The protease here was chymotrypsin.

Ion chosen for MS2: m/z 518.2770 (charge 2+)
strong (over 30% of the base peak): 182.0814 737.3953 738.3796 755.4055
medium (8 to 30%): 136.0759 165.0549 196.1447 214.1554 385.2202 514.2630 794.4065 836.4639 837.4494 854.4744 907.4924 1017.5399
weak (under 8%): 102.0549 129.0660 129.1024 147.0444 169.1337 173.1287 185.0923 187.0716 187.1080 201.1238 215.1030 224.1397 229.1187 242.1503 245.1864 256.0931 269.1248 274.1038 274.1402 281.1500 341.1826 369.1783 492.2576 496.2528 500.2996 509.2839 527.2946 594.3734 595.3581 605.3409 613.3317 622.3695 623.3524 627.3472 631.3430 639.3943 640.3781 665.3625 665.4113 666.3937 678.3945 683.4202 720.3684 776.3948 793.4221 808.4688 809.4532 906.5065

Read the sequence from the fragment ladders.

The 2+ precursor ion, m/z 518.2770, has neutral mass 1034.539 Da.

y series from the C-terminal end, starting value H2O + H+ (19.018):
y1 182.0814: +163.0636 = Y
y2 281.1500: +99.0686 = V
y? 665.3625: +384.2125 = an unread stretch
y? 794.4065: +129.0440 = E
y? 907.4924: +113.0859 = L/I
The gap from the last y ion to the whole peptide (MH+) is 128.05, which corresponds to Q

Here is the b series, read from the N-terminus and starting from a proton (1.007):
b2 242.1503: +241.1430 = a gap, perhaps L/I + Q
b4 527.2946: +285.1443 = a gap, perhaps E + R, or V + W
b5 640.3781: +113.0835 = L/I
b6 755.4055: +115.0274 = D
b7 854.4744: +99.0689 = V
Whole peptide (MH+, less water) minus the last b ion: 163.06 = Y

Across the two ladders, b 527.2946 to the complement of y 665.3625: 156.10 = R

The spectrum is assigned to QLERIDVY, calculated mass 1034.540 Da. The ladders do not distinguish L from I.

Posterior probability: 0.99
Matched peaks: [(102.0549, "imm E"), (136.0759, "imm Y"), (182.0814, "y1"), (187.1080, "internal-DV-CO"), (201.1238, "internal-ID-CO"), (214.1554, "a2"), (215.1030, "internal-DV"), (224.1397, "b2-H2O"), (229.1187, "internal-ID"), (242.1503, "b2"), (281.1500, "y2"), (385.2202, "internal-RID"), (509.2839, "b4-H2O"), (514.2630, "internal-ERID"), (527.2946, "b4"), (622.3695, "b5-H2O"), (623.3524, "b5-NH3"), (640.3781, "b5"), (665.3625, "y5"), (737.3953, "b6-H2O"), (738.3796, "b6-NH3"), (755.4055, "b6"), (776.3948, "y6-H2O"), (794.4065, "y6"), (836.4639, "b7-H2O"), (837.4494, "b7-NH3"), (854.4744, "b7"), (907.4924, "y7")]